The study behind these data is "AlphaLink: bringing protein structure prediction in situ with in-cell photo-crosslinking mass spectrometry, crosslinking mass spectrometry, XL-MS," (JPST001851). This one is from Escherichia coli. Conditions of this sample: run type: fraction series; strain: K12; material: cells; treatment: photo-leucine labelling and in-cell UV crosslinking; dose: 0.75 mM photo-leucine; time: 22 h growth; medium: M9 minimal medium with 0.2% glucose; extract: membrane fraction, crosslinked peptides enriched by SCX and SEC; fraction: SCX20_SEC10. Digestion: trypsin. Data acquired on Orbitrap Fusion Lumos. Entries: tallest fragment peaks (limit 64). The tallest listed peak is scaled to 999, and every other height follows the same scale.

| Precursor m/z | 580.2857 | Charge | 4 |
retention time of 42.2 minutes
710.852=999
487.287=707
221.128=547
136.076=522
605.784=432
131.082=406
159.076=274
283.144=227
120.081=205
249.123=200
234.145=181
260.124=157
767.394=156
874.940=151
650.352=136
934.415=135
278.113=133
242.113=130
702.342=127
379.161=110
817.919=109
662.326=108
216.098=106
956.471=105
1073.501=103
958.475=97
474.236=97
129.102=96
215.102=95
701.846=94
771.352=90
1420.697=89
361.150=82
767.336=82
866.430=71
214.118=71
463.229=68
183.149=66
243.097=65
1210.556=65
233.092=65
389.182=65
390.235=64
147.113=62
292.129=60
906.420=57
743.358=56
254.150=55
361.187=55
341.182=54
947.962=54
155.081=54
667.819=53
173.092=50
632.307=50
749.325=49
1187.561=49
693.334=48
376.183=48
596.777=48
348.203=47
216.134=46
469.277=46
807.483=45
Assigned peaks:
y13^2 710.852
y5 487.287
internal-TF-28 221.128
imm. Y 136.076
y11^2 605.784
a2 131.082
b2 159.076
imm. F 120.081
internal-TF 249.123
y2 234.145
b3 260.124
y14^2 767.394
y16^2 874.940
y6 650.352
internal-YN 278.113
b3-18 242.113
y13-17^2 702.342
internal-YNT 379.161
y15^2 817.919
y12^2 662.326
internal-NT 216.098
y17^2 956.471
y10 1073.501
y9 958.475
y13^3 474.236
y1-18 129.102
y13-18^2 701.846
y13 1420.697
internal-YNT-18 361.150
b7-18 767.336
y16-17^2 866.430
internal-PLHD 463.229
y11 1210.556
b4-18 389.182
y4 390.235
y1 147.113
internal-PGV 254.150
internal-PGVS 341.182
y17-17^2 947.962
internal-PG 155.081
internal-AT 173.092
y11-18^2 596.777
internal-PLH 348.203
y2-18 216.134
y5-18 469.277
Hits: {"SATFYNTLPLHDGNHYPGVSK": "99%"}
Error: +0.4 ppm; Bond coverage: 16 of 20; Organism: Escherichia coli; Observed mass: 2317.114 Da